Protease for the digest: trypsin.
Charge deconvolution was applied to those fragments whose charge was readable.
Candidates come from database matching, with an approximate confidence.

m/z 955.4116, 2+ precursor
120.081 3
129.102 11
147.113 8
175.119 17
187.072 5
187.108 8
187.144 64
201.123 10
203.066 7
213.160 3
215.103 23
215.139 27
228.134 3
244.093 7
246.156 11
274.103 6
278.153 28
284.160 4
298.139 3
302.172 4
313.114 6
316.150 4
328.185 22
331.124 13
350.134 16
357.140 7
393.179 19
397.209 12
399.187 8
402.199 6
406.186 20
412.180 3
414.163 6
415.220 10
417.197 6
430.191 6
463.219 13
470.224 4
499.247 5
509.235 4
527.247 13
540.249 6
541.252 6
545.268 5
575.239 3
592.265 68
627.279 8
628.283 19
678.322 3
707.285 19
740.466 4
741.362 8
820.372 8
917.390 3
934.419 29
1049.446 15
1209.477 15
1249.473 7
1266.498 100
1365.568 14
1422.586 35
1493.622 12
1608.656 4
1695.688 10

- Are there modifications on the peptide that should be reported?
  Yes, record carbamidomethylation on C9 and carbamidomethylation on C15.

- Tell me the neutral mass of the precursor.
  1908.809 Da = 2 × (m/z − 1.00728).

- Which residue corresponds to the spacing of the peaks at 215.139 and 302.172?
  The interval measures 87.033 and matches serine (S), residue mass 87.032.

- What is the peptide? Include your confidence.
  TLSDAGVGC(+57.02)DNLDWC(+57.02)AR
Confidence: 0.99

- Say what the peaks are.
  175.119 (y1); 187.072 (internal DA); 187.144 (a2); 201.123 (internal LS); 203.066 (internal SD); 215.139 (b2); 228.134 (internal NL); 244.093 (internal DAG); 246.156 (y2); 274.103 (internal SDA); 284.160 (b3-H2O); 298.139 (internal LSD-H2O); 302.172 (b3); 316.150 (internal LSD); 331.124 (internal SDAG); 399.187 (b4-H2O); 406.186 (y3); 417.197 (b4); 470.224 (b5-H2O); 527.247 (b6-H2O); 575.239 (y4-NH3); 592.265 (y4); 707.285 (y5); 820.372 (y6); 917.390 (y7-NH3); 934.419 (y7); 1049.446 (y8); 1209.477 (y9); 1249.473 (y10-NH3); 1266.498 (y10); 1365.568 (y11); 1422.586 (y12); 1493.622 (y13); 1608.656 (y14); 1695.688 (y15)

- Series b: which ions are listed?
  b2, b3 and b4.